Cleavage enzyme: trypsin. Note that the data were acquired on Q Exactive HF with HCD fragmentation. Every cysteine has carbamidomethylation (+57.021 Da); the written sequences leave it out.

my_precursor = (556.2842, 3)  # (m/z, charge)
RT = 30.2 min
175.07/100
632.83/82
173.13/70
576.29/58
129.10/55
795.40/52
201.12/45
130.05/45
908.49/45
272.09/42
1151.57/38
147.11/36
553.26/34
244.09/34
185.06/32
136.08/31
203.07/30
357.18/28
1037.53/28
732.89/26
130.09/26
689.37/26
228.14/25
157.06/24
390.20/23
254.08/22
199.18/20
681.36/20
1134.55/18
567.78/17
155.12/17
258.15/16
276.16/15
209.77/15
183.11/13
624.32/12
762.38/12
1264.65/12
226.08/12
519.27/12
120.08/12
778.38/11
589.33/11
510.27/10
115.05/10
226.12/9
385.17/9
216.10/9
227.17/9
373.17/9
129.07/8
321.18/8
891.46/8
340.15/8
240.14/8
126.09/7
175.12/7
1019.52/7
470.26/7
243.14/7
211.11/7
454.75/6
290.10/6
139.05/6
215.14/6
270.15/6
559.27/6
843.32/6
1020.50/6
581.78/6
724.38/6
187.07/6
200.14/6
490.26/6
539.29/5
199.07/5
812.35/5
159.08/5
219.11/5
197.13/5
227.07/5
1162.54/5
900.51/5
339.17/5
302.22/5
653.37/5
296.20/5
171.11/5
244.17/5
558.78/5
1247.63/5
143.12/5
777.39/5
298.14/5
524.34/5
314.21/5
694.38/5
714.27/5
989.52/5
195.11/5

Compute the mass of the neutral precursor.
1665.831 Da, calculated as (m/z − 1.00728) × 3.

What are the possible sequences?
1. DSSLLNELNKYNEK (confidence 99%)

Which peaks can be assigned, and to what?
- 147.11: y(1) +K
- 276.16: y(2) +E
- 390.20: y(3) +N
- 553.26: y(4) +Y
- 681.36: y(5) +K
- 795.40: y(6) +N
- 908.49: y(7) +L
- 454.75: y(7)++
- 1037.53: y(8) +E
- 519.27: y(8)++
- 1151.57: y(9) +N
- 576.29: y(9)++
- 1264.65: y(10) +L
- 632.83: y(10)++
- 689.37: y(11)++ +L
- 732.89: y(12)++ +S
- 203.07: b(2) +DS
- 290.10: b(3) +S
- 129.10: y(1)-H2O
- 130.09: y(1)-NH3
- 258.15: y(2)-H2O
- 373.17: y(3)-NH3
- 777.39: y(6)-H2O
- 778.38: y(6)-NH3
- 891.46: y(7)-NH3
- 1019.52: y(8)-H2O
- 1020.50: y(8)-NH3
- 510.27: y(8)-H2O++
- 1134.55: y(9)-NH3
- 567.78: y(9)-NH3++
- 1247.63: y(10)-NH3
- 624.32: y(10)-NH3++
- 724.38: y(12)-NH3++
- 185.06: b(2)-H2O
- 272.09: b(3)-H2O
- 385.17: b(4)-H2O
- 175.07: a(2)
- 173.13: internal-SL-CO
- 183.11: internal-SL-H2O
- 199.18: internal-LL-CO
- 200.14: internal-LN-CO
- 201.12: internal-SL
- 216.10: internal-NE-CO
- 226.08: internal-NE-H2O
- 227.17: internal-LL
- 228.14: internal-LN
- 243.14: internal-NK
- 244.09: internal-NE
- 296.20: internal-SLL-H2O
- 314.21: internal-SLL
- 339.17: internal-LNE-H2O
- 357.18: internal-LNE
- 470.26: internal-LLNE
- 136.08: imm(Y)

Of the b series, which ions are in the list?
b2 and b3.

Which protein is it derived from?
Complement C8 alpha chain (C8A, A0A452Q7B8, Ursus americanus), residues 275 to 288 (shared; other genes: 1).